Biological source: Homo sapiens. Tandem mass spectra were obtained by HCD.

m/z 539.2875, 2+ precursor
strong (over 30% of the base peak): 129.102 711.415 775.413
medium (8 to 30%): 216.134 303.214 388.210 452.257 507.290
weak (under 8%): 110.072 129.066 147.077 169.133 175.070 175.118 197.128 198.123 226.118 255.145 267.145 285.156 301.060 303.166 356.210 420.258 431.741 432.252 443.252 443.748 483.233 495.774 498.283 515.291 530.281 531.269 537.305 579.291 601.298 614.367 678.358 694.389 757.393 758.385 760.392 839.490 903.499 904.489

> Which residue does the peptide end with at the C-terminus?
R, arginine.

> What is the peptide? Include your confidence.
SSKPVM(+15.99)EKR, confident

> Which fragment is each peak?
147.077 is a2+, 169.133 is PV-CO internal, 175.070 is b2+, 175.118 is y1+, 197.128 is PV internal, 198.123 is SK-H2O internal, 216.134 is SK internal, 285.156 is b3-H2O+, 303.166 is b3+, 303.214 is y2+, 356.210 is y6-CH4SO++, 388.210 is y6++, 420.258 is y7-CH4SO++, 432.252 is y3+, 443.252 is y7-H2O++, 443.748 is y7-NH3++, 452.257 is y7++, 495.774 is y8++, 507.290 is parent-CH4SO++, 515.291 is y4-CH4SO+, 530.281 is parent-H2O++, 579.291 is y4+, 601.298 is PVM(+15.99)EK internal, 678.358 is y5+, 711.415 is y6-CH4SO+, 758.385 is y6-NH3+, 775.413 is y6+, 903.499 is y7+

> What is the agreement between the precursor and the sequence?
The theoretical value, m/z 539.2897, yields a relative error of -4.1 ppm.